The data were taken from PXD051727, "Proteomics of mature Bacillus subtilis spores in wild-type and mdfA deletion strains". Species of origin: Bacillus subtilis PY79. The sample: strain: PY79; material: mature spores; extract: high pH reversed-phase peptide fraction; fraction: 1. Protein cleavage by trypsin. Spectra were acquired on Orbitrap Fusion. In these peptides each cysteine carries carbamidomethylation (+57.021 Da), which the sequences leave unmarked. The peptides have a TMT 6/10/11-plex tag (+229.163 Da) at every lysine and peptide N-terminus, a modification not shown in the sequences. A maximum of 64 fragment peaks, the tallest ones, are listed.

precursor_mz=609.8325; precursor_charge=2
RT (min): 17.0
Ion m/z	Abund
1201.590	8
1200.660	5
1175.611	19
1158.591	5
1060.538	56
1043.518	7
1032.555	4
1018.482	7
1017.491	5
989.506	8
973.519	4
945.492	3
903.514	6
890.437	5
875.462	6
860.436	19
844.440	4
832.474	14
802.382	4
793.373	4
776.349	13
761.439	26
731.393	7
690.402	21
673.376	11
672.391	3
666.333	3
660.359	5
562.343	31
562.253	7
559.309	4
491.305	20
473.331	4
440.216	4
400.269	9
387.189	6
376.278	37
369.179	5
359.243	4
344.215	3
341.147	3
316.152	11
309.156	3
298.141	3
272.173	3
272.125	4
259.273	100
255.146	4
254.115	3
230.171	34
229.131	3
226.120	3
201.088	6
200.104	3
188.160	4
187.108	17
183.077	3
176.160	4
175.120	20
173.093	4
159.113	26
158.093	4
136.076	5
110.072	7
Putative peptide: NSQTAEIAR (90%)
Modifications: only the fixed ones; Chemical formula: C47[13C]4H88N15[15N]O18; Monoisotopic mass: 1217.6567 Da; Intensity explained: 16%; Bonds covered: 7 of 8; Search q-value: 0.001; Source protein: DNA gyrase subunit A (gyrA, P05653); Observed mass: 1217.650 Da
Ions assigned:
  158.093 y1-NH3+
  175.120 y1+
  229.131 y2-NH3+
  230.171 tag ion
  344.215 b1+
  359.243 y3+
  559.309 b3+
  660.359 b4+
  731.393 b5+
  860.436 b6+
  875.462 y8+
  973.519 b7+